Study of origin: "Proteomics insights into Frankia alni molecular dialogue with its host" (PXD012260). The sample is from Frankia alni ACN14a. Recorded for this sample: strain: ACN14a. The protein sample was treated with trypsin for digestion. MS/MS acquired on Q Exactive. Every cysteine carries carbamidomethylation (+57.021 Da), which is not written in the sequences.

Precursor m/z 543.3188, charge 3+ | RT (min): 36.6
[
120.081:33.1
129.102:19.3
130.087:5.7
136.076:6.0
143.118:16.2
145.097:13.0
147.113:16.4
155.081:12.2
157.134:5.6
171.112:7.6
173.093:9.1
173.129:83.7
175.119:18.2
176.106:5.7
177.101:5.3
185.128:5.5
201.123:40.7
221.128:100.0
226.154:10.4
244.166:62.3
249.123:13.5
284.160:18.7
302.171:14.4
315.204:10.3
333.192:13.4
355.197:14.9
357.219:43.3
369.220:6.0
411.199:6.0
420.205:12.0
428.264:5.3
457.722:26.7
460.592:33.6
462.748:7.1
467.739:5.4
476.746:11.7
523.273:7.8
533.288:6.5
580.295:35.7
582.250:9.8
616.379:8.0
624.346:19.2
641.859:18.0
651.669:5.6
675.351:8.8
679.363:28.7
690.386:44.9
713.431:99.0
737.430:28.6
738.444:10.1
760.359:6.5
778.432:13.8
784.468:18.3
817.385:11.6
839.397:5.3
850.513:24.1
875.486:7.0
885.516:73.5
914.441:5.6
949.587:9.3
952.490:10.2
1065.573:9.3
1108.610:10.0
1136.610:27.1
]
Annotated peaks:
120.081  b2-NH3++
175.119  y1
369.220  b7++
523.273  y5
580.295  y6
624.346  b6
679.363  y7
737.430  b7
778.432  y8
850.513  b8
949.587  b9
Hits: {"RVPEAALLVVGGGPHR": "90%"}
Modified residues: none | Molecular formula: C72H122N24O19 | Monoisotopic mass: 1626.9318 Da | Precursor mass error: +1.7 ppm | Measured neutral mass: 1626.935 Da